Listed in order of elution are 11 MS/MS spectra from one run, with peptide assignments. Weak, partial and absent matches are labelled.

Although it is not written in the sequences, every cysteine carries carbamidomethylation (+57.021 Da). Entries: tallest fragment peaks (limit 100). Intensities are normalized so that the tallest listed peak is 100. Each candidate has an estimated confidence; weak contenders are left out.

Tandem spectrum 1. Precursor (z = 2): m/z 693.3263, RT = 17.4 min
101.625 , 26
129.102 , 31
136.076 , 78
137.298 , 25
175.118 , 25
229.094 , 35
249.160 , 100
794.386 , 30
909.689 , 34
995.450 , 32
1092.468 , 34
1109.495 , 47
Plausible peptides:
#1 YINNSTPGNSYR (strong)
Fragment ions: [(175.118, "y1+ +R"), (794.386, "y7+"), (995.450, "y9+ +NS"), (1109.495, "y10+ +N"), (1092.468, "y10-NH3+"), (249.160, "a2+"), (229.094, "internal NN"), (136.076, "imm Y")]

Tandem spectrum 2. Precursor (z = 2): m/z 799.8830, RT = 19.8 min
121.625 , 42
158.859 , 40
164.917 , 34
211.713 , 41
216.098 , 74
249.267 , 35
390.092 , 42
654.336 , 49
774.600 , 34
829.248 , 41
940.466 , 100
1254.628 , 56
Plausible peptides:
#1 TNENTVTNAMYGKR (strong)
Fragment ions: [(654.336, "y5+"), (940.466, "y8+ +TNA"), (1254.628, "y11+ +NTV"), (216.098, "b2+ +TN")]

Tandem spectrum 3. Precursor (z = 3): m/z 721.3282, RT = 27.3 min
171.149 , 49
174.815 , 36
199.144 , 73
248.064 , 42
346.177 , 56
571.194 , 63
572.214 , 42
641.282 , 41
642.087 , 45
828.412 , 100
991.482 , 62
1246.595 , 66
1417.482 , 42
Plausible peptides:
#1 VVM[Oxidation]PENDDPSAYSESGHIAK (strong)
Fragment ions: [(828.412, "y8+"), (991.482, "y9+ +Y"), (1246.595, "y12+ +PSA"), (199.144, "b2+ +VV"), (346.177, "b3+ +M[Oxidation]"), (171.149, "a2+"), (571.194, "internal PENDD")]

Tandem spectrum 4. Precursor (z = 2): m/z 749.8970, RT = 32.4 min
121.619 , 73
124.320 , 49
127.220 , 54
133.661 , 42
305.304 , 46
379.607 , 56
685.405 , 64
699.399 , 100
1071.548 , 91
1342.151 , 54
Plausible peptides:
#1 AVSAVAWDPEKPTK (weak)
Fragment ions: [(699.399, "y6+"), (1071.548, "y9+ +AWD")]

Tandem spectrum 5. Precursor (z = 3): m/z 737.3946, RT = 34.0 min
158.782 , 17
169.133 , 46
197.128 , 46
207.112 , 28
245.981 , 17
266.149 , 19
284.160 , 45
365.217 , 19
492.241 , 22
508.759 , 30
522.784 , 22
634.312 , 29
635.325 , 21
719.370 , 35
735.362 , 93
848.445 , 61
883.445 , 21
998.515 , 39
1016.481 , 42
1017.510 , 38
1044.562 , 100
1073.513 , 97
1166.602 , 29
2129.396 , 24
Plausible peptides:
#1 KVPVSNQSGTPAPVITAATSER (strong)
Fragment ions: [(492.241, "y4+"), (634.312, "y6+ +AA"), (735.362, "y7+ +T"), (848.445, "y8+ +I"), (1044.562, "y10+ +PV"), (522.784, "y10++"), (998.515, "b10+"), (1166.602, "b12+ +PA"), (169.133, "internal VP-CO"), (197.128, "internal VP"), (266.149, "internal PAP"), (284.160, "internal PVS"), (365.217, "internal PAPV")]

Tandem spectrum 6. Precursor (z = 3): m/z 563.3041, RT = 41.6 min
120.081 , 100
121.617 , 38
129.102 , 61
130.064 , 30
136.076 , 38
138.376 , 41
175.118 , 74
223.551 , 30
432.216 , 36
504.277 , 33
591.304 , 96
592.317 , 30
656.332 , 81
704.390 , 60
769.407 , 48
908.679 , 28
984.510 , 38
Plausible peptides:
#1 IRQEELSQLSTLDR (strong)
Fragment ions: [(175.118, "y1+ +R"), (504.277, "y4+ +TLD"), (591.304, "y5+ +S"), (704.390, "y6+ +L"), (656.332, "b5+"), (769.407, "b6+ +L"), (984.510, "b8+ +SQ")]

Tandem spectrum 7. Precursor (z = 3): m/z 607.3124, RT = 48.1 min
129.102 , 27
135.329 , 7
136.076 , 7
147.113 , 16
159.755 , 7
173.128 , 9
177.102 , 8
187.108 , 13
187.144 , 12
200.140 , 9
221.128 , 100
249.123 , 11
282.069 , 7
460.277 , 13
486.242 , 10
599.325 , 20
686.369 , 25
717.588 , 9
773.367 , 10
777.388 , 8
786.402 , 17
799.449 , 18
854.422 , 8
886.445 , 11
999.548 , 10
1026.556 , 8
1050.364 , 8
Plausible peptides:
#1 TFGYTNHTVLPEALEK (strong)
Fragment ions: [(147.113, "y1+ +K"), (460.277, "y4+ +ALE"), (686.369, "y6+ +PE"), (799.449, "y7+ +L"), (786.402, "y14++"), (249.123, "b2+ +TF"), (129.102, "y1-H2O+"), (777.388, "y14-H2O++"), (221.128, "a2+"), (136.076, "imm Y")]

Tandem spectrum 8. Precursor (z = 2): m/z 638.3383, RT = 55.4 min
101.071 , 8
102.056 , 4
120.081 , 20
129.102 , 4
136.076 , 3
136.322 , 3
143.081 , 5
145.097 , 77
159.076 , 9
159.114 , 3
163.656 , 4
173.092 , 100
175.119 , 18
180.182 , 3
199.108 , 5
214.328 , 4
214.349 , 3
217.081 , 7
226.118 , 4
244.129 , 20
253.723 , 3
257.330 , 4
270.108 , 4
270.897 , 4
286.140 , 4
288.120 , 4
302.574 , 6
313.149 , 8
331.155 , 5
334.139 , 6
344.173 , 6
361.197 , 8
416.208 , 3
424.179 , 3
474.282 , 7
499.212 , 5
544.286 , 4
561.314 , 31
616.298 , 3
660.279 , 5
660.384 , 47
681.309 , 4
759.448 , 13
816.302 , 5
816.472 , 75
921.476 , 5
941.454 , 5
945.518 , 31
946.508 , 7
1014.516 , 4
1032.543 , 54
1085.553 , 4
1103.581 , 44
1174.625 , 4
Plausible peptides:
#1 TAASEGVVSLWR (very strong)
Fragment ions: [(175.119, "y1+ +R"), (361.197, "y2+ +W"), (474.282, "y3+ +L"), (561.314, "y4+ +S"), (660.384, "y5+ +V"), (759.448, "y6+ +V"), (816.472, "y7+ +G"), (945.518, "y8+ +E"), (1032.543, "y9+ +S"), (1103.581, "y10+ +A"), (1174.625, "y11+ +A"), (173.092, "b2+ +TA"), (244.129, "b3+ +A"), (331.155, "b4+ +S"), (616.298, "b7+ +EGV"), (344.173, "y2-NH3+"), (544.286, "y4-NH3+"), (226.118, "b3-H2O+"), (313.149, "b4-H2O+"), (499.212, "b6-H2O+"), (145.097, "a2+"), (143.081, "internal AA"), (159.076, "internal AS"), (217.081, "internal SE"), (270.108, "internal ASE-H2O"), (286.140, "internal EGV"), (288.120, "internal ASE"), (102.056, "imm E")]

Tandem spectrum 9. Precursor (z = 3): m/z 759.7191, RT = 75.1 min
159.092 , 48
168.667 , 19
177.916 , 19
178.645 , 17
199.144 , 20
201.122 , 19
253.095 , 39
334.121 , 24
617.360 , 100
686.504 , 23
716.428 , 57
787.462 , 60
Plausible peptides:
#1 WM[Oxidation]QSDIKDIEDLAVGSGGVIK (weak)
Fragment ions: [(617.360, "y7+"), (716.428, "y8+ +V"), (787.462, "y9+ +A"), (334.121, "b2+ +WM[Oxidation]"), (159.092, "imm W")]

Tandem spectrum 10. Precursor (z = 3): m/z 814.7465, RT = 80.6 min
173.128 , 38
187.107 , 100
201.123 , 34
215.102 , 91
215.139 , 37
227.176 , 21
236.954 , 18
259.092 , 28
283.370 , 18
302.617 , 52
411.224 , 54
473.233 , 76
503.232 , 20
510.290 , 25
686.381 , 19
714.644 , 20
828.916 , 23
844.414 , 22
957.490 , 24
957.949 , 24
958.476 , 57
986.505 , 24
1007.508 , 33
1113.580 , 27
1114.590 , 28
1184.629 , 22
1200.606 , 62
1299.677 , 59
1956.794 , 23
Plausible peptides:
#1 DVLTVEEEEVVSGVLENKPNDK (strong)
Fragment ions: [(473.233, "y4+"), (844.414, "y7+ +ENK"), (957.490, "y8+ +L"), (1113.580, "y10+ +GV"), (1200.606, "y11+ +S"), (1299.677, "y12+ +V"), (828.916, "y15++ +EEV"), (957.949, "y17++ +EE"), (1007.508, "y18++ +V"), (1114.590, "y20++ +LT"), (215.102, "b2+ +DV"), (411.224, "b4-H2O+"), (510.290, "b5-H2O+"), (187.107, "a2+"), (173.128, "internal TV-CO"), (201.123, "internal TV"), (215.139, "internal LT"), (259.092, "internal EE")]

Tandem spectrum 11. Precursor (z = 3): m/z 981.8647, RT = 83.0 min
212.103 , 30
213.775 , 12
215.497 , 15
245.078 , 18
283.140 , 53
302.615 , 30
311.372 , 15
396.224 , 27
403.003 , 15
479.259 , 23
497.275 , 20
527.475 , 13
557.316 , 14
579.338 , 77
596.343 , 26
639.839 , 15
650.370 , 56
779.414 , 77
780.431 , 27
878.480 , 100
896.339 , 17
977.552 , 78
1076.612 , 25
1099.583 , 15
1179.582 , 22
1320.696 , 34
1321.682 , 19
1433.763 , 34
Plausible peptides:
#1 TIPNALTVTLNDGTVLDEVVVEAPLGHR (strong)
Fragment ions: [(579.338, "y5+"), (650.370, "y6+ +A"), (779.414, "y7+ +E"), (878.480, "y8+ +V"), (977.552, "y9+ +V"), (1076.612, "y10+ +V"), (1320.696, "y12+ +DE"), (1433.763, "y13+ +L"), (497.275, "b5+"), (479.259, "b5-H2O+"), (212.103, "internal PN"), (245.078, "internal DE"), (283.140, "internal PNA"), (396.224, "internal IPNA"), (596.343, "internal PNALTV")]

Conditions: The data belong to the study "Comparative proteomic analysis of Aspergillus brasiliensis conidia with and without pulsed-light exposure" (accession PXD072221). Species: Aspergillus brasiliensis CBS 101740. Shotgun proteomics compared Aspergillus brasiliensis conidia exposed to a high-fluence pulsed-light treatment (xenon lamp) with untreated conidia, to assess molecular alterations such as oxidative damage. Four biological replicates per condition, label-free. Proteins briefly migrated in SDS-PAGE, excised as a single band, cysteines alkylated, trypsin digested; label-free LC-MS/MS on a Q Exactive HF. Conditions of this sample: strain: CBS 101740; material: conidia; treatment: untreated control; dose: 0 J/cm2. The proteins were cleaved with trypsin. MS/MS acquired on Q Exactive HF.